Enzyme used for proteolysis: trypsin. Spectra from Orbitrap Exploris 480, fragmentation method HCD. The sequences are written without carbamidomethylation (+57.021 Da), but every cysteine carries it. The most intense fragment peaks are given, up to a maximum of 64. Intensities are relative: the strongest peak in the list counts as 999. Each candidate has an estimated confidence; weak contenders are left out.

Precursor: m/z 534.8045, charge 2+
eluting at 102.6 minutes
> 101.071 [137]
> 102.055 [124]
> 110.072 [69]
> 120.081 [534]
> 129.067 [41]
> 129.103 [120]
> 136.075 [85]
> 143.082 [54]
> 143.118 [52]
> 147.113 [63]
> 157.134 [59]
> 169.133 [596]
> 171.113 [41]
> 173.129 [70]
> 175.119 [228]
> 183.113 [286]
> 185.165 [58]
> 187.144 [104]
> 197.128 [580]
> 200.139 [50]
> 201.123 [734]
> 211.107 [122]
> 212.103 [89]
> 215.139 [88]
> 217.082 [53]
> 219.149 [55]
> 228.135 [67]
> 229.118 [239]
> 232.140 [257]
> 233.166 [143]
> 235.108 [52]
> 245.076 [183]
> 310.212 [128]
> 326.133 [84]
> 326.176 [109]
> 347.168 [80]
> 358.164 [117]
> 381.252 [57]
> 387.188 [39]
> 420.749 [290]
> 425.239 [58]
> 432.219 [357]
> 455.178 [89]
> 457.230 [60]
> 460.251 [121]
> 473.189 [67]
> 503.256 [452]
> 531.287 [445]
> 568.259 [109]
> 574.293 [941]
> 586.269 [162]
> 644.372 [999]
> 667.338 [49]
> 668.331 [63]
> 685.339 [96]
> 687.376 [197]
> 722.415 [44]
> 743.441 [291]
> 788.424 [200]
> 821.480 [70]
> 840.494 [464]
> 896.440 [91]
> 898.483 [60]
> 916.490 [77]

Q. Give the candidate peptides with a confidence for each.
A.
1) DLPVIALN(deam)GR	0.99

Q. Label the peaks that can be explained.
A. 175.119 = y1, 201.123 = a2, 211.107 = b2-H2O, 229.118 = b2, 232.140 = y2, 310.212 = int(LPV), 347.168 = y3, 381.252 = int(PVIA), 420.749 = y8++, 425.239 = b4, 460.251 = y4, 531.287 = y5, 644.372 = y6, 743.441 = y7, 840.494 = y8

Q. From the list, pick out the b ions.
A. b2 and b4.

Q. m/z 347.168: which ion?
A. That peak, m/z 347.168, is y3: the last 3 residues (NGR), charge 1+.

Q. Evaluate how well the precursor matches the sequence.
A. Theory gives m/z 534.8060; the error is then -2.9 ppm.